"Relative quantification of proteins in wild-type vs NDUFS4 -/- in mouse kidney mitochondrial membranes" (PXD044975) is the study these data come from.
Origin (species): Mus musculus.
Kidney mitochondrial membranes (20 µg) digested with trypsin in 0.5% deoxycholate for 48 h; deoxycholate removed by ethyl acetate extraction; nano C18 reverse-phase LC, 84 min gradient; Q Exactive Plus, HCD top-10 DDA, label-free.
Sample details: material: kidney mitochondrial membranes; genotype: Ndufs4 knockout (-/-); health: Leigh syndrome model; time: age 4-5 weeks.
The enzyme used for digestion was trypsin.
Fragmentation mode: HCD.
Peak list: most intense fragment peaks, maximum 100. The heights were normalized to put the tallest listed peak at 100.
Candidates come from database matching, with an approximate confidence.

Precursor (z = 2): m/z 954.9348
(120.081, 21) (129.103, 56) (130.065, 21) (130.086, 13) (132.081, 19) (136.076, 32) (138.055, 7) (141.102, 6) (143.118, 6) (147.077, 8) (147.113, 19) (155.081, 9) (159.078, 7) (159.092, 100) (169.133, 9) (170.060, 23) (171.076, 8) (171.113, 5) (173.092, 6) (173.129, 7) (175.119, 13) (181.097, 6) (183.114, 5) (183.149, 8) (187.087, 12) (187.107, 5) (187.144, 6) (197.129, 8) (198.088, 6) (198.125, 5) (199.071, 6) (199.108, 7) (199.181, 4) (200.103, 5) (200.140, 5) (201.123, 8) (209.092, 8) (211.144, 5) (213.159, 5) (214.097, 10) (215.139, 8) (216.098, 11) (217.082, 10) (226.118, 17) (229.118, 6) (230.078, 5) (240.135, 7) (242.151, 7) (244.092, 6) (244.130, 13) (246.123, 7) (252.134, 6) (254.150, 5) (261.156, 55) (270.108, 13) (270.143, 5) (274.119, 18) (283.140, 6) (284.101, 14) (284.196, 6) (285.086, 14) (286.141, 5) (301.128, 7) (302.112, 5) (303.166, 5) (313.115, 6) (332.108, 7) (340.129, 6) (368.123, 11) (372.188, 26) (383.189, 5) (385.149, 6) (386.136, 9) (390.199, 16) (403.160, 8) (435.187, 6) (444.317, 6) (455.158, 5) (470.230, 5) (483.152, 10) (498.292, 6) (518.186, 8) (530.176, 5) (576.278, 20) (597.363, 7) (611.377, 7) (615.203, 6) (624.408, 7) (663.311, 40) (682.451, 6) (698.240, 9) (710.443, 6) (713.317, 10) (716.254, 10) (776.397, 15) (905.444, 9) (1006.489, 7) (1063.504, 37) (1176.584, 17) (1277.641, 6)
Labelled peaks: {"y1": 147.113, "y2": 261.156, "y3": 390.199, "y4": 576.278, "y5": 663.311, "y6": 776.397, "y7": 905.444, "y8": 1006.489, "y9": 1063.504, "y10": 1176.584, "y11": 1277.641, "b2": 302.112, "b3": 403.160, "b4": 518.186, "y1-H2O": 129.103, "y1-NH3": 130.086, "y2-NH3": 244.130, "y3-H2O": 372.188, "b2-H2O": 284.101, "b2-NH3": 285.086, "b3-H2O": 385.149, "b3-NH3": 386.136, "b5-NH3": 615.203, "b6-NH3": 716.254, "a2": 274.119, "int LG-CO": 143.118, "int GT": 159.078, "int LG": 171.113, "int IS-CO": 173.129, "int IS-H2O": 183.114, "int TL-CO": 187.144, "int TL-H2O": 197.129, "int NT-H2O": 198.088, "int N[Deamidated]T-H2O": 199.071, "int IS": 201.123, "int TL": 215.139, "int NT": 216.098, "int N[Deamidated]T": 217.082, "int DN": 230.078, "int EN": 244.092, "int N[Deamidated]TD": 332.108, "Imm-W": 159.092}
First choice: WN[Deamidated]TDNTLGTEISWENK
Estimated confidence: almost certain
Molecular formula: C83H121N21O31
Theoretical neutral mass: 1907.8537 Da
Explained intensity: 57%
Bond coverage: 14 of 15
Source protein: Non-selective voltage-gated ion channel VDAC3 (Vdac3, Q60931)
Residues: 75-90
Taxon: Mus musculus
Observed mass: 1907.855 Da